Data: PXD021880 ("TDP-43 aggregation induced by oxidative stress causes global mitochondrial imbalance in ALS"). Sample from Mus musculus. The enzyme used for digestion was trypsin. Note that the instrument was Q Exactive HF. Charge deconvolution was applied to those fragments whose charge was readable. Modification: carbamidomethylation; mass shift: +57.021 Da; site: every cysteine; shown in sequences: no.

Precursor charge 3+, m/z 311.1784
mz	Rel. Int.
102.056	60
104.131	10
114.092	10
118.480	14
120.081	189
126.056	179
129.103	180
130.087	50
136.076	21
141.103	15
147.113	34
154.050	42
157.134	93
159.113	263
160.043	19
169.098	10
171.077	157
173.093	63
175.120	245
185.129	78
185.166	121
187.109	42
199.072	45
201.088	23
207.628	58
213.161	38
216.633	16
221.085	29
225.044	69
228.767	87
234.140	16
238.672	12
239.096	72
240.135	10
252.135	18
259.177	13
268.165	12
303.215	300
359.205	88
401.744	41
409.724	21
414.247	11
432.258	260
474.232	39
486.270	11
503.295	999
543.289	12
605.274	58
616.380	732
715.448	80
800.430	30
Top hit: ESVLAEKR - 99%
Modified residues: none; Chemical formula: C39H70N12O14; Monoisotopic mass: 930.5134 Da; Matched intensity: 71%; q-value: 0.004; Protein match: Pre-rRNA-processing protein TSR1 homolog (Tsr1, Q5SWD9); Residues the ladder does not order: none
Ion assignments: 175.120 -> y1, 303.215 -> y2, 432.258 -> y3, 216.633 -> y3 2+, 503.295 -> y4, 616.380 -> y5, 715.448 -> y6, 401.744 -> y7 2+, 268.165 -> y7 3+, 414.247 -> y3-H2O, 207.628 -> y3-H2O 2+, 486.270 -> y4-NH3, 199.072 -> b2-H2O, 102.056 -> a1, 157.134 -> internal LA-CO, 159.113 -> internal SV-CO, 169.098 -> internal SV-H2O, 173.093 -> internal AE-CO, 185.129 -> internal LA, 185.166 -> internal VL-CO, 187.109 -> internal SV, 201.088 -> internal AE, 213.161 -> internal VL